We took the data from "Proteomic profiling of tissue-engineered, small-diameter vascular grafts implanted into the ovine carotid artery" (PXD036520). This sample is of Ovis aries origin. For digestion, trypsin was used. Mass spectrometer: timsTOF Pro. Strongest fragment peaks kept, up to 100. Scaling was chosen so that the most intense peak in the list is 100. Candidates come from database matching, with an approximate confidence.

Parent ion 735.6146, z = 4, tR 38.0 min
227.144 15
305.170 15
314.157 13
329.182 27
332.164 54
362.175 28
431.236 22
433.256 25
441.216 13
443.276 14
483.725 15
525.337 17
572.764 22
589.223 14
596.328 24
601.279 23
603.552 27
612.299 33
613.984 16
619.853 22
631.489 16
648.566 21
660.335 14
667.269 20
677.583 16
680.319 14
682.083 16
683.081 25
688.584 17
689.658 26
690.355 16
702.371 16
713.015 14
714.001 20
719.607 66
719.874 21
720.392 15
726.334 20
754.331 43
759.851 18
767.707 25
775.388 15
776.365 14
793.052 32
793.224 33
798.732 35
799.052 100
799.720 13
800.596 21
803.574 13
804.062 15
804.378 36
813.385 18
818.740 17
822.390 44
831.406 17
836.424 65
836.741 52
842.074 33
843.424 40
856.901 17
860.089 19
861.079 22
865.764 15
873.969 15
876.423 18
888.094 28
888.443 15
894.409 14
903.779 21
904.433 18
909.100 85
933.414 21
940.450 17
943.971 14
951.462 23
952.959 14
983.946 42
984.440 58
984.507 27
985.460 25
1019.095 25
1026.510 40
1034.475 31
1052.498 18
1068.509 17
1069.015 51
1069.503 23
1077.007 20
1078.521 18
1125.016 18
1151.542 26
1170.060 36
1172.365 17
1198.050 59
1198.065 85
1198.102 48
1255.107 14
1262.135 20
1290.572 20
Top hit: TLM[+15.9949]ALGSLAVTKN[+0.9840]DGHYRGDPNWFMK
Chance of being right: 0.15
Other candidates: TLM[+15.9949]ALGSLAVTKNDGHYRGDPNWFMK at M+1 (prob. 0.15)
Neutral mass: 2938.429 Da
Assigned peaks, taking the likeliest candidate: 362.175 b3; 690.355 b7; 713.015 y18^3; 719.607 prec-CH4SO^4; 822.390 y6; 836.424 y22^3; 860.089 y23^3; 888.094 b24^3; 909.100 y24^3; 933.414 y15^2; 983.946 y16^2; 984.440 y16^2 13C; 1069.015 y18^2